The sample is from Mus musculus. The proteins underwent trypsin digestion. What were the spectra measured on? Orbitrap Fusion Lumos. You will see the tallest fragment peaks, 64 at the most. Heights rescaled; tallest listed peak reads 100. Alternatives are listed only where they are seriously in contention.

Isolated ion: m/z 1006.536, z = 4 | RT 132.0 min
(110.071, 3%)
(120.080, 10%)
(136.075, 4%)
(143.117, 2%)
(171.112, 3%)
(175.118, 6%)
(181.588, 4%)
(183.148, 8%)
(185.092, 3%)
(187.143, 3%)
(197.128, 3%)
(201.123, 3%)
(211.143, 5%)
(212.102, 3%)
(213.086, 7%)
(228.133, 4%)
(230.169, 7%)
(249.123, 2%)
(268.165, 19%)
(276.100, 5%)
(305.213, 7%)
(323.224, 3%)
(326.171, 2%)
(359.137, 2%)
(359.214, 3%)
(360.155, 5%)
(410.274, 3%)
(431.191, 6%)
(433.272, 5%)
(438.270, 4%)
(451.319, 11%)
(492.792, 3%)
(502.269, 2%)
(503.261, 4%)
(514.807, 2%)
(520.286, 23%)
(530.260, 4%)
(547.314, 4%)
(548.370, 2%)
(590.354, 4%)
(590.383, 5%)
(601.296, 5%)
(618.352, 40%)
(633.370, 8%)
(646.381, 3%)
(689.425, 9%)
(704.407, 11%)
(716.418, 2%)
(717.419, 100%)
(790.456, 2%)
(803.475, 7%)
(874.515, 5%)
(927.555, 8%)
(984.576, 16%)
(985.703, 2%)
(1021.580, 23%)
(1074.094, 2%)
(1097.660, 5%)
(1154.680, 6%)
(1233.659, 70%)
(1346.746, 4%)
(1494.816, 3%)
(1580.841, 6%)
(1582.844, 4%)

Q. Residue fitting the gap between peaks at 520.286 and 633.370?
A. Gap: 113.084 | Match: leucine or isoleucine (L/I) | Residue mass: 113.084

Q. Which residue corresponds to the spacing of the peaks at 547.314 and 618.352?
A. Here the gap is 71.038, a match for alanine (A) with its residue mass of 71.037.

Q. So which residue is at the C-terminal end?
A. Arginine, i.e. R.

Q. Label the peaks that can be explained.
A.
- y1, 175.118
- y4, 520.286
- y5, 633.370
- y6, 704.407
- y7, 803.475
- y8, 874.515
- y9, 1021.580
- y11, 1233.659
- y12, 1346.746
- y14, 1580.841
- b1, 433.272
- b3, 547.314
- b4, 618.352
- b5, 717.419
- b7, 927.555
- b8, 984.576
- b9, 1097.660
- b10, 1154.680
- y4-NH3, 503.261
- a4, 590.354
- a5, 689.425
- internal-AV-CO, 143.117
- internal-AV, 171.112
- internal-PI-CO, 183.148
- internal-PD-CO, 185.092
- internal-VP, 197.128
- internal-IS, 201.123
- internal-PI, 211.143
- internal-PD, 213.086
- internal-GAV, 228.133
- internal-TF, 249.123
- internal-AVP, 268.165
- internal-M(+15.99)Q, 276.100
- internal-IPD, 326.171
- internal-PDF, 360.155
- internal-PDFA, 431.191
- internal-PIGIG, 438.270
- internal-PDFAV, 530.260
- internal-PDFAVA, 601.296
- F immonium, 120.080
- tag ion, 305.213

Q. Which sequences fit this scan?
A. (+304.21)-QGGAVPIGIGIGNADISEM(+15.99)QTISFIPDFAVAIPTFR
Assignment confidence: near certain, 99%
Next best: nothing close

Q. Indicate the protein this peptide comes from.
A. Collagen alpha-3(VI) chain (Col6a3, E9PWQ3), residues 1154 to 1189.

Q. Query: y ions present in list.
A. y1, y4, y5, y6, y7, y8, y9, y11, y12 and y14.